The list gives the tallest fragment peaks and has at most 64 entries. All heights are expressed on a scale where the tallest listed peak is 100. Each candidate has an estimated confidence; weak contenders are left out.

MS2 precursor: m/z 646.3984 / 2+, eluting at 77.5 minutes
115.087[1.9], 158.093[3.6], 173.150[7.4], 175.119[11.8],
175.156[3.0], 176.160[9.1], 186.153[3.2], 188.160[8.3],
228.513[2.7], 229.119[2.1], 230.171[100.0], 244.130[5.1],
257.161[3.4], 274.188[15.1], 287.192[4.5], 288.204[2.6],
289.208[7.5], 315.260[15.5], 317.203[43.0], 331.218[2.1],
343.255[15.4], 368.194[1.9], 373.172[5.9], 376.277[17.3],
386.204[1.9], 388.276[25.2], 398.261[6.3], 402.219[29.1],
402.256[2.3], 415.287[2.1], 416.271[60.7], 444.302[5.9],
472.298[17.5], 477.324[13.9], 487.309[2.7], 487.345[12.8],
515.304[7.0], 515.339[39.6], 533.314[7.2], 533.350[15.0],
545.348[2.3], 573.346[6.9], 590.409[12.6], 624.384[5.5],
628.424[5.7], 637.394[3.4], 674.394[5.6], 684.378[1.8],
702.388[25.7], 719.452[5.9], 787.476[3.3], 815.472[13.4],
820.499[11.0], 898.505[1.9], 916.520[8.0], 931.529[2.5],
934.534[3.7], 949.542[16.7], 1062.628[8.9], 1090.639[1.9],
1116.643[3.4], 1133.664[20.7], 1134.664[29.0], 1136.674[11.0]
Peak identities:
  376.277 y_1 +K(tmt)
  477.324 y_2 +T
  590.409 y_3 +L
  719.452 y_4 +E
  820.499 y_5 +T
  949.542 y_6 +E
  343.255 b_1 +(tmt)-I
  472.298 b_2 +E
  573.346 b_3 +T
  702.388 b_4 +E
  815.472 b_5 +L
  916.520 b_6 +T
  931.529 y_6-H2O
  684.378 b_4-H2O
  898.505 b_6-H2O
  315.260 a_1
  444.302 a_2
  545.348 a_3
  674.394 a_4
  787.476 a_5
  637.394 prec-H2O^2
  230.171 tag ion
Best match: (tmt)-IETELTK(tmt) (99%)
Modified residues: a TMT 6/10/11-plex tag on the N-terminus and a TMT 6/10/11-plex tag on K7; Formula: C52[13C]8H104N10[15N]2O18; Calculated monoisotopic mass: 1290.7801 Da; Precursor error: +1.7 ppm; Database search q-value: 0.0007

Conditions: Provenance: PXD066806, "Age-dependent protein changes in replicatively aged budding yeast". The sample originates from Saccharomyces cerevisiae. Protease for the digest: trypsin. Instrument: Q Exactive.